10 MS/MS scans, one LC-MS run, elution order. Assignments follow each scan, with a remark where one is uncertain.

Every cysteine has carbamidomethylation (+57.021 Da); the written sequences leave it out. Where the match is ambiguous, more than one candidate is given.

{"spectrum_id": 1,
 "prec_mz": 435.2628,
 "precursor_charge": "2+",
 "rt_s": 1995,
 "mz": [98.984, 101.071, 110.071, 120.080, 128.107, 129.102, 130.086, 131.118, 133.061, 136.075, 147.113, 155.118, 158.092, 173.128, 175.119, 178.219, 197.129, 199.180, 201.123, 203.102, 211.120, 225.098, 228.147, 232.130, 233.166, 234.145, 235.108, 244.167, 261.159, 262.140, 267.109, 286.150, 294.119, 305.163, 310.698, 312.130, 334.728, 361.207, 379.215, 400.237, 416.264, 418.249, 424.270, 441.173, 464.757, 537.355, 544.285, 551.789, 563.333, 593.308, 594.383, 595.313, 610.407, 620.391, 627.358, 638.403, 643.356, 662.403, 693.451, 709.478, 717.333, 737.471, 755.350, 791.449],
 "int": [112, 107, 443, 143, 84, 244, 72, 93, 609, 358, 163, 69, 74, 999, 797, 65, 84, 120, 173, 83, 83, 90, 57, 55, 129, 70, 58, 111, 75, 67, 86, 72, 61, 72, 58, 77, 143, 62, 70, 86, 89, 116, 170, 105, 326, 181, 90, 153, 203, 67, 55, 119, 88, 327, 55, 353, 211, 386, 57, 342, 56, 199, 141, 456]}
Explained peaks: y_1 +N (133.061) | y_2 +V (232.130) | b_2 +AR (228.147) | b_4 +PV (424.270) | b_5 +I (537.355) | b_6 +T (638.403) | b_7 +V (737.471) | b_2-17 (211.120) | b_6-18 (620.391) | b_6-18^2+ (310.698) | a_6 (610.407) | a_7 (709.478)
Best match: ARPVITVN
P(correct): 0.98
Other contenders: none
Formula: C38H68N12O11 | Monoisotopic mass: 868.5131 Da | Backbone bonds with an ion: 5 of 7 | Taxon: Homo sapiens

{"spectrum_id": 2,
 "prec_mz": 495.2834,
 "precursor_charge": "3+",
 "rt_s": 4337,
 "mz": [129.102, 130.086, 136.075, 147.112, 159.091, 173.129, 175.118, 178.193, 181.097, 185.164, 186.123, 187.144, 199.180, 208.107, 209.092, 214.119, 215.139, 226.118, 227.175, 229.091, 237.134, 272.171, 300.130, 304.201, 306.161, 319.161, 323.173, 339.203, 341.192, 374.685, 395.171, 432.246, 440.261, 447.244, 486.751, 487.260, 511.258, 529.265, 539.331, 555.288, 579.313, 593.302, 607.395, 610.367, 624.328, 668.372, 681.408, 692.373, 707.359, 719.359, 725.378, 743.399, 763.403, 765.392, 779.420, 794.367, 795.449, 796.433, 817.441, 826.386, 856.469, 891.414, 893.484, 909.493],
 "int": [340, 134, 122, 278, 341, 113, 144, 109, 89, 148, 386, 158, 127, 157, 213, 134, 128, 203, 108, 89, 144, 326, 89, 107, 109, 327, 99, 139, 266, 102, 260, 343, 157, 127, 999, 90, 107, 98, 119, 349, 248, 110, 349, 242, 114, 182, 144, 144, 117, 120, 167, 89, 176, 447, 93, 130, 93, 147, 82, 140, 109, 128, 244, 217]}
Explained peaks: no ion series assigned
Best match: no reliable match

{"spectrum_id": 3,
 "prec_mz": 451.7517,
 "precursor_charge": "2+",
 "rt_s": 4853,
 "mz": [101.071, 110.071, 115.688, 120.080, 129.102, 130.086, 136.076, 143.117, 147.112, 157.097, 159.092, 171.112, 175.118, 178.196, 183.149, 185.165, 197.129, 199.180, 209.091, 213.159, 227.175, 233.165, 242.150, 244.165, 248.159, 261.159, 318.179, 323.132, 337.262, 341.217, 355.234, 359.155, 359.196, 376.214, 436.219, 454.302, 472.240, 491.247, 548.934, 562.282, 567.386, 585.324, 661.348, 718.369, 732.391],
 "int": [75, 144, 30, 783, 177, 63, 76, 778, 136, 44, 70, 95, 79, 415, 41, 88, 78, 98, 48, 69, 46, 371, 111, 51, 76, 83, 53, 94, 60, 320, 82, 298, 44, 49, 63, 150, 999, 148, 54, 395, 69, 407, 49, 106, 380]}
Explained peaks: y_1 +K (147.112) | y_3 +D(-18.01)D (359.155) | y_4 +I (472.240) | y_5 +I (585.324) | y_6 +F (732.391) | b_2 +GL (171.112) | b_3 +F (318.179) | y_1-18 (129.102) | y_1-17 (130.086) | a_2 (143.117) | internal II-28 (199.180) | internal II (227.175) | internal LF-28 (233.165) | internal LF (261.159) | imm(F) (120.080)
Best match: GLFIID(-18.01)DK
P(correct): 0.45
Other contenders: GLFIIDD(-18.01)K (prob. 0.45)
Too few site-determining ions to place the modification firmly.

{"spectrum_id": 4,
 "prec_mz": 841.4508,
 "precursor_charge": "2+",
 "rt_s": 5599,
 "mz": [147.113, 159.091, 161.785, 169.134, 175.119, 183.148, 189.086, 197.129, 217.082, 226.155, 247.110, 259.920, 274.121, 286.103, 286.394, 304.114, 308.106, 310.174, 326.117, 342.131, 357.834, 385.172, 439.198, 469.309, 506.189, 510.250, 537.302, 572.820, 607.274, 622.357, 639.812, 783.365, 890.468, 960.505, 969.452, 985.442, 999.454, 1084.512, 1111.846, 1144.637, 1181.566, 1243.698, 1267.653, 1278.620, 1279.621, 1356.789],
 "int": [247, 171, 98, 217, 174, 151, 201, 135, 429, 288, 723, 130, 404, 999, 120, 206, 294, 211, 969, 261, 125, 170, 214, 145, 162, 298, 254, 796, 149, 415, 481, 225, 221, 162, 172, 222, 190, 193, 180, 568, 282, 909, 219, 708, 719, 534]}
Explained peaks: y_2 +CF (326.117) | y_3 +I (439.198) | b_2 +KP (226.155) | b_9 (960.505) | b_10^2+ +L (537.302) | b_11 +A (1144.637) | b_11^2+ (572.820) | b_12 +V (1243.698) | b_12^2+ (622.357) | b_13 +I (1356.789) | y_2-18 (308.106) | internal PED (342.131) | internal PPAPED (607.274)
Best match: KPKPPAPEDLAVICF
P(correct): 0.90
Other contenders: none
Formula: C78H124N18O21S | Monoisotopic mass: 1680.8909 Da | Backbone bonds with an ion: 6 of 14 | Taxon: Homo sapiens

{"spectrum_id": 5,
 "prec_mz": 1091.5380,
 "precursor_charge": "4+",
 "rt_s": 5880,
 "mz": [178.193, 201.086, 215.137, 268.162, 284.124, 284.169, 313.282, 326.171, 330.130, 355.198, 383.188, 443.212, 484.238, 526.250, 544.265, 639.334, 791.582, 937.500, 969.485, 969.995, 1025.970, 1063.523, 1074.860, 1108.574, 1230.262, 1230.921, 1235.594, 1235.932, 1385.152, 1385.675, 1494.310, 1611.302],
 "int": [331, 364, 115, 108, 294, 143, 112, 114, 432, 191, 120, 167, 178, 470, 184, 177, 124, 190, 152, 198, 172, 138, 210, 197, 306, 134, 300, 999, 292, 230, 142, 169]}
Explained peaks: y_2 +HK (284.169) | y_27^2+ (1611.302) | y_32^3+ (1235.594) | b_2 +AE (201.086) | b_3 +E (330.130) | b_4 +I (443.212) | b_5 +T (544.265) | b_5-18 (526.250) | b_6-18 (639.334) | internal PAD (284.124) | internal PEK (355.198) | internal PADV (383.188) | internal PADVT (484.238) | y_32^3+ iso1 (1235.932)
Best match: AEEITIPADVTPEKVPTHIVDYSEAEQTDEELREEIHK with an M+2 precursor
P(correct): 0.60
Other contenders: none

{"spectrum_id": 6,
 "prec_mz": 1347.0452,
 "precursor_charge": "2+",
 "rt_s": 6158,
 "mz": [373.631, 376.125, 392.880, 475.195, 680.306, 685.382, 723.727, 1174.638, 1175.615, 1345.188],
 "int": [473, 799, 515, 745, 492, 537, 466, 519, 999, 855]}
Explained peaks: y_6 (685.382) | b_3 +SCQ (376.125) | b_4 +V (475.195)
Best match: SCQVWPDDCDEDEEAATGPLGWR
P(correct): 0.55
Other contenders: none

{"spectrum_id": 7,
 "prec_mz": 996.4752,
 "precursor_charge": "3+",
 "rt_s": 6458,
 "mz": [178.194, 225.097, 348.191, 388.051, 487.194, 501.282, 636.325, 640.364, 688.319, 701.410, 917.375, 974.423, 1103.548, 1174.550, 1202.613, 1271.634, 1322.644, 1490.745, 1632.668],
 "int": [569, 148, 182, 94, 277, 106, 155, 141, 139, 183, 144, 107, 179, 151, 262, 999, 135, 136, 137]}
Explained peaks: y_5 (701.410) | y_9 (1103.548) | y_11 +PA (1271.634) | y_11^2+ (636.325) | y_22^2+ (1202.613) | b_2 +HS (225.097) | b_4 +FD (487.194) | b_8 (917.375)
Best match: HSFDPFADASKGDDLLPAGTEDYIHIR
P(correct): 0.90
Other contenders: none
Formula: C133H195N35O44 | Monoisotopic mass: 2986.4097 Da | Backbone bonds with an ion: 7 of 26 | Taxon: Homo sapiens

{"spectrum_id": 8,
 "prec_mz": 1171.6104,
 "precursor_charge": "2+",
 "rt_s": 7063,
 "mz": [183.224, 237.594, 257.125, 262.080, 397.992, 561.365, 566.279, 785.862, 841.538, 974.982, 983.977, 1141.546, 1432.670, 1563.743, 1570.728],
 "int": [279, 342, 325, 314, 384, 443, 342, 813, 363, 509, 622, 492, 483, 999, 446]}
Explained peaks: y_5 (561.365) | b_5 (566.279) | b_9 (1141.546) | b_11 +YQ (1432.670) | b_16-17^2+ (983.977)
Best match: PPIEEFHQYYQHIVTTLVK
P(correct): 0.60
Other contenders: none

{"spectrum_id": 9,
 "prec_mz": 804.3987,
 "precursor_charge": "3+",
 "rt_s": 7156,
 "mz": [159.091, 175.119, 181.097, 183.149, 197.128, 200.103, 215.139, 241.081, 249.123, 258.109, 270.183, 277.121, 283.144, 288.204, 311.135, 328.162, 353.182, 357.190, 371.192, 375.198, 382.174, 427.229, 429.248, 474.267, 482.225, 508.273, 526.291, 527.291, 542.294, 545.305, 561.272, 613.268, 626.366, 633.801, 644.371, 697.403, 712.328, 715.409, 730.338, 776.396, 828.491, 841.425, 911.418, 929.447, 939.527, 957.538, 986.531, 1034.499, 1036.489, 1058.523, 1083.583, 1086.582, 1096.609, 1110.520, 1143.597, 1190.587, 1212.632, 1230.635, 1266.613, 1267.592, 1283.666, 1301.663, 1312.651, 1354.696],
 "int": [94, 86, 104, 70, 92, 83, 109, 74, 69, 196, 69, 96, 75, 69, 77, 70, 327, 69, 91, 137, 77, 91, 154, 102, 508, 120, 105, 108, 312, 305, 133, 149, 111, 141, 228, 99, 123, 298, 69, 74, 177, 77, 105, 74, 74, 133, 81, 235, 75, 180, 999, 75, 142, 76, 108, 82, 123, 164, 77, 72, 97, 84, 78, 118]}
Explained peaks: no ion series assigned
Best match: no peptide assigned

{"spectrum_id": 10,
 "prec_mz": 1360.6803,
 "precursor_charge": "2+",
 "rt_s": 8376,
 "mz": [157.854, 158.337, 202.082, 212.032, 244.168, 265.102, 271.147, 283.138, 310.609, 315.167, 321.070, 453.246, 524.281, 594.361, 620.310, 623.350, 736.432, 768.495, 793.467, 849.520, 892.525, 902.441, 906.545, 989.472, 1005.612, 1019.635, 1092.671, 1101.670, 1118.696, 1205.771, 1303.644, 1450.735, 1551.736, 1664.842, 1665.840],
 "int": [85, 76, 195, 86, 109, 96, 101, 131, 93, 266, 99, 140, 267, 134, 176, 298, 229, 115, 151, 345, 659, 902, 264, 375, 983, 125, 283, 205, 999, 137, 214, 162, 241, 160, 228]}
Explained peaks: y_4 (620.310) | y_7 +PGQ (902.441) | y_8 +S (989.472) | y_11 +SNL (1303.644) | y_13 +TF (1551.736) | y_14 +L (1664.842) | b_2 +SN (202.082) | b_3 +L (315.167) | internal PGQ (283.138) | y_14 iso1 (1665.840)
Best match: SNLLTQDNGILTFSNLSPGQYYFK
P(correct): 0.90
Other contenders: none
Formula: C124H186N30O39 | Monoisotopic mass: 2719.3493 Da | Backbone bonds with an ion: 8 of 23

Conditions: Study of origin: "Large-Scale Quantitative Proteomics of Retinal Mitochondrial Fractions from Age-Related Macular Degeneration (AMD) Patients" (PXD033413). Organism: Homo sapiens. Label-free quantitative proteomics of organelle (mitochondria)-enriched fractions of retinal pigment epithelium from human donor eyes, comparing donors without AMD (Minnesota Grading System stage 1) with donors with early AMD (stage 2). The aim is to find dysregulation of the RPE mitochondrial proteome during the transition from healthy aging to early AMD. Experimental condition: material: retinal pigment epithelium, organelle-enriched fraction; clinical group: early AMD (Minnesota Grading System stage 2). The peptides come from proteins digested with trypsin. Data acquired on Orbitrap Fusion Lumos.